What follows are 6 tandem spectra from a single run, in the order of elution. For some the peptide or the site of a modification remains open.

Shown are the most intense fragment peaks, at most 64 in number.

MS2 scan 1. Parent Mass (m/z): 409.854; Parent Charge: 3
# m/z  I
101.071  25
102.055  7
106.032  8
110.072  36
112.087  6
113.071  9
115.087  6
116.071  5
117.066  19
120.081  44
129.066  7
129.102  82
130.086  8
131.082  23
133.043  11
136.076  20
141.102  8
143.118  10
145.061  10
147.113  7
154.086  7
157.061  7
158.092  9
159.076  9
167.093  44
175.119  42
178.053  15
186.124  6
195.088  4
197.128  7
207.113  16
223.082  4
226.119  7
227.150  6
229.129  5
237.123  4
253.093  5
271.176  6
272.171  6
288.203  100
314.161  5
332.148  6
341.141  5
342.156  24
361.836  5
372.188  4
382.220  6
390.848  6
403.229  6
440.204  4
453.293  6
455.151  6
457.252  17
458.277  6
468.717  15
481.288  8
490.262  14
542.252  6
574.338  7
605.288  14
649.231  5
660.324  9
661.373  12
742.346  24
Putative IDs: {"GSFH[Carbamidomethyl]HDSDLR": "medium, 70%", "other": "very low, 30%"}
Measured neutral mass: 1226.540 Da
Peak labels:
immonium H 110.072
immonium R-NH3 112.087
a2 117.066
immonium F 120.081
b2 145.061
y1-NH3 158.092
y1 175.119
y4-NH3++ 237.123
y2-NH3 271.176
y2 288.203
y8+++ 361.836
y9+++ 390.848
y3 403.229
HDSD internal 455.151
y7++ 468.717
y4 490.262
y8++ 542.252
y5 605.288
y6 742.346

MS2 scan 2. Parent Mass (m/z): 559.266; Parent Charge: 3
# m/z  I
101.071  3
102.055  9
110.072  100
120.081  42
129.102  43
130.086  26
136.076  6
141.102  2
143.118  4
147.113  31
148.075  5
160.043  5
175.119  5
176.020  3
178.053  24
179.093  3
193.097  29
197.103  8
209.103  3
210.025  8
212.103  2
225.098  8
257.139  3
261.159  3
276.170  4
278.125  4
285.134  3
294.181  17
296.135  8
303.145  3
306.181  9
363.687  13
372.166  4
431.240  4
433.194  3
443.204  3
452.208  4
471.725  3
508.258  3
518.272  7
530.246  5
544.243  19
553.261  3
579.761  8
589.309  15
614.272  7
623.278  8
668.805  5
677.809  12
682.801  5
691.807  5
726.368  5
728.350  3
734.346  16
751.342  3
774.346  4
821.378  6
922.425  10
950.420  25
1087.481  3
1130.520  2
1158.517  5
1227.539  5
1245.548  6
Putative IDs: {"[Carbamidomethyl]-YIREDSEHASHFK": "fairly high, 85%", "other": "very low, 15%"}
Modifications: carbamidomethylation on the N-terminus
Measured neutral mass: 1674.776 Da
Peak labels:
immonium E 102.055
immonium H 110.072
immonium F 120.081
y1-H2O 129.102
y1-NH3 130.086
immonium Y 136.076
y1 147.113
a1 193.097
SH-CO internal 197.103
HA internal 209.103
SH internal 225.098
HF-CO internal 257.139
y2-H2O 276.170
HAS-H2O internal 278.125
HF internal 285.134
y2 294.181
HAS internal 296.135
a2 306.181
y6++ 363.687
SHF internal 372.166
y3 431.240
HASH internal 433.194
ASHF internal 443.204
y8++ 471.725
y4 518.272
b8++ 544.243
precursor-H2O+++ 553.261
b9++ 579.761
y5 589.309
b10-H2O++ 614.272
b10++ 623.278
b11-H2O++ 682.801
b11++ 691.807
y6 726.368
y12++ 728.350
b5 734.346
b6 821.378
a7 922.425
b7 950.420
b8 1087.481
a9 1130.520
b9 1158.517
b10-H2O 1227.539
b10 1245.548

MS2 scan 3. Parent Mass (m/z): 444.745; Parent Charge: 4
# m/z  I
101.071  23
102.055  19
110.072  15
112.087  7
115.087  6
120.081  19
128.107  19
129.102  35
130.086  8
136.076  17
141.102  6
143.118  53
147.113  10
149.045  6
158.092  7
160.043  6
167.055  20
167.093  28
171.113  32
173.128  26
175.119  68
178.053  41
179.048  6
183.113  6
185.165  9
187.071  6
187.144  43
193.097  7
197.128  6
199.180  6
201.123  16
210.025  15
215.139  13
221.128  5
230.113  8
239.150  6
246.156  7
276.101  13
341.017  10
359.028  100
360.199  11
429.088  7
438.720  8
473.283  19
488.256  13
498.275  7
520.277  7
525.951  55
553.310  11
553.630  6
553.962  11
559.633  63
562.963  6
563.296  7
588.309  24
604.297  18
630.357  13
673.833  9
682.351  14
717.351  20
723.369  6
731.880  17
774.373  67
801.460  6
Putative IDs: {"VTIVRPYAH[Carbamidomethyl]ESYKR": "medium, 75%", "other": "very low, 25%"}
Measured neutral mass: 1774.951 Da
Peak labels:
immonium E 102.055
immonium H 110.072
immonium R-NH3 112.087
immonium Y 136.076
y1-NH3 158.092
a2 173.128
y1 175.119
b2-H2O 183.113
b2 201.123
y6++ 438.720
y11+++ 488.256
y12+++ 525.951
y4 553.310
y13+++ 559.633
y9++ 604.297
y10-NH3++ 673.833
y5 682.351
y11-NH3++ 723.369
y11++ 731.880

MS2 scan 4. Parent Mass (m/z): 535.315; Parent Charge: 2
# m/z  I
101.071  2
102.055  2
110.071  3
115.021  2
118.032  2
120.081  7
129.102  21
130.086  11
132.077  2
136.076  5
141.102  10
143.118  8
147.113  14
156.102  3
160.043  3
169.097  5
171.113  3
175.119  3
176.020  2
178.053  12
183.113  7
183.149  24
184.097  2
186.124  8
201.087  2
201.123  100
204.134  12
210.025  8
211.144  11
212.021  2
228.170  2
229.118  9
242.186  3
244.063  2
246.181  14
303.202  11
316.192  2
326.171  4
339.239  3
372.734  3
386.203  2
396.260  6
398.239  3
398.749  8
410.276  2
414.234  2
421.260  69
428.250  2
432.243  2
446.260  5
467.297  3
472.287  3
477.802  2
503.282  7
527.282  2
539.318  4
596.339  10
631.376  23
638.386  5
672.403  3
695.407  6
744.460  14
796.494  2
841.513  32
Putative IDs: {"DLPLKAE[Carbamidomethyl]VK": "medium, 65%", "DLPLK[Carbamidomethyl]AEVK": "very low, 10%", "other": "very low, 25%"}
Measured neutral mass: 1068.615 Da
Peak labels (first sequence):
y1-H2O 129.102
y1-NH3 130.086
y1 147.113
LP-CO internal 183.149
a2 201.123
LP internal 211.144
y2-H2O 228.170
b2 229.118
LK internal 242.186
y2 246.181
y5++ 316.192
b3 326.171
PLK internal 339.239
y6++ 372.734
KAE[Carbamidomethyl] internal 386.203
PLKA internal 410.276
y3-H2O 414.234
y7++ 421.260
y3 432.243
y8++ 477.802
y4 503.282
PLKAE[Carbamidomethyl] internal 596.339
y5 631.376
b6 638.386
PLKAE[Carbamidomethyl]V internal 695.407
y6 744.460
y7 841.513

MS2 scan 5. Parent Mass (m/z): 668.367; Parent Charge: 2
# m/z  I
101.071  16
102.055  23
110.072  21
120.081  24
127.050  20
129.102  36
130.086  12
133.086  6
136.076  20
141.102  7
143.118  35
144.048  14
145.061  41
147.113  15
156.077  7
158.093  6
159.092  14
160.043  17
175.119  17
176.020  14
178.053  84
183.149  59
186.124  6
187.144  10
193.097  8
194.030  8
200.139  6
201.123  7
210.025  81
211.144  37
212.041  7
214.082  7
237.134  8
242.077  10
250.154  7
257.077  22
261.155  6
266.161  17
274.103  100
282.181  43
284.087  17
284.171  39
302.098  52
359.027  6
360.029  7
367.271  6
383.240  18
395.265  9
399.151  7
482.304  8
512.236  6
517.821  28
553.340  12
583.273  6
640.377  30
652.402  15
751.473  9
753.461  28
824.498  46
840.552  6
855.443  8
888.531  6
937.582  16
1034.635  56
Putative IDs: {"[Carbamidomethyl]-DEPLALSAVVHK": "very low, 35%", "DE[Carbamidomethyl]PLALSAVVHK": "very low, 25%", "D[Carbamidomethyl]EPLALSAVVHK": "very low, 15%", "other": "very low, 25%"}
Measured neutral mass: 1334.719 Da
Peak labels (first sequence):
immonium E 102.055
immonium H 110.072
y1-H2O 129.102
y1-NH3 130.086
a1 145.061
y1 147.113
PL-CO internal 183.149
LS internal 201.123
PL internal 211.144
VH internal 237.134
y2-H2O 266.161
a2 274.103
PLA internal 282.181
b2-H2O 284.087
y2 284.171
b2 302.098
y3 383.240
PLAL internal 395.265
b3 399.151
y4 482.304
b4 512.236
y10++ 517.821
y5 553.340
b5 583.273
y6 640.377
y7 753.461
y8 824.498
y9 937.582
y10 1034.635

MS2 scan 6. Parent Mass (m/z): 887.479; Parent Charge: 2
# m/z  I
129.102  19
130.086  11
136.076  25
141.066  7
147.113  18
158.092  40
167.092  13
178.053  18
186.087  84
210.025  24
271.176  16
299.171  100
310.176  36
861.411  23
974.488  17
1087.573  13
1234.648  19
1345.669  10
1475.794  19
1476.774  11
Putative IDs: {"NAILQFLLH[Carbamidomethyl]DLEYK": "low, 60%", "NAILQFLLHDLE[Carbamidomethyl]YK": "very low, 5%", "NAILQFLLHD[Carbamidomethyl]LEYK": "very low, 5%", "other": "very low, 30%"}
Measured neutral mass: 1772.943 Da
Peak labels (first sequence):
y1-H2O 129.102
y1-NH3 130.086
immonium Y 136.076
y1 147.113
a2 158.092
b2 186.087
a3 271.176
b3 299.171
y2 310.176
y6 861.411
y7 974.488
y8 1087.573
y9 1234.648
y10-NH3 1345.669
y11 1475.794

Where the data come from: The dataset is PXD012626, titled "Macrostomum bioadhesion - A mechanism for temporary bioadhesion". Sample source (organism): Macrostomum lignano. Conditions of this sample: strain: DV1; material: adhesive footprints. Digested with trypsin. Instrument: Q Exactive, HCD.